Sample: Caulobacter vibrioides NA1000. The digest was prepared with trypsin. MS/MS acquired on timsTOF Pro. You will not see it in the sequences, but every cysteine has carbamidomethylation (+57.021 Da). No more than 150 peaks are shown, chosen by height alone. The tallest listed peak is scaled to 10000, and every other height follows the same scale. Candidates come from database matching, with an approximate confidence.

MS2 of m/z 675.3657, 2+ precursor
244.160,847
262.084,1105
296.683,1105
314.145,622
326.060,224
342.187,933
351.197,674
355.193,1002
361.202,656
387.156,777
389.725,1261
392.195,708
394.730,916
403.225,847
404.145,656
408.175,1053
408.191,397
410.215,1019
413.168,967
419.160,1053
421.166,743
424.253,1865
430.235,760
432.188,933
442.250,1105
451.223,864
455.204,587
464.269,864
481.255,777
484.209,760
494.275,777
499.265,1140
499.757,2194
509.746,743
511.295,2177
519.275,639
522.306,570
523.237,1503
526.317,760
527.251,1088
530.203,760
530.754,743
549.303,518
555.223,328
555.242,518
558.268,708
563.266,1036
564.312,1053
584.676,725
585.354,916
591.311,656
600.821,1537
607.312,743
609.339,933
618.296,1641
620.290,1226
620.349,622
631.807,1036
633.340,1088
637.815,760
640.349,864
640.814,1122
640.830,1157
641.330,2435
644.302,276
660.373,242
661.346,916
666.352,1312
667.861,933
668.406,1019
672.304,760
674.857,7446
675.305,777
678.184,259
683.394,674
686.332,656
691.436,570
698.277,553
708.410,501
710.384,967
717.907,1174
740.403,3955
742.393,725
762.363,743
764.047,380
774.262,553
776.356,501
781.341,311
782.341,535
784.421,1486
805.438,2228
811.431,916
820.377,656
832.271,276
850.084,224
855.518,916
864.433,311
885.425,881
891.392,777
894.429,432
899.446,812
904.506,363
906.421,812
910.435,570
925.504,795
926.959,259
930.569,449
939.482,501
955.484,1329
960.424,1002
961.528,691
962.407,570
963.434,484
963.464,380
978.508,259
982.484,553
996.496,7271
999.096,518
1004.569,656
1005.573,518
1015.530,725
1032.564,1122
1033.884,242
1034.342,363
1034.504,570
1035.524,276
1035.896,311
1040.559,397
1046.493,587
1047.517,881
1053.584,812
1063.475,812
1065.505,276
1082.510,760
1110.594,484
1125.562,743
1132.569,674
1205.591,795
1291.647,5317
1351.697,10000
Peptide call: [Gln->pyro-Glu]-QKANALTPMPAPK - 0.90
PTMs: cyclisation to pyroglutamate on the N-terminus | Precursor mass error: -0.3 ppm | Intensity explained: 5% | Cleavages seen: 5 of 12 | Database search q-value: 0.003 | Protein's organism: Caulobacter vibrioides | Observed mass: 1348.717 Da | Residues whose order the peaks leave open: Q1-K2, A3-N4, A5-L6, P8-P10, A11-K13
Fragment annotation: 408.191 b4-NH3, 509.746 b10-NH3++, 609.339 b6, 640.349 y6, 666.352 parent-H2O++, 710.384 b7, 925.504 y9, 1035.524 b10, 1110.594 y11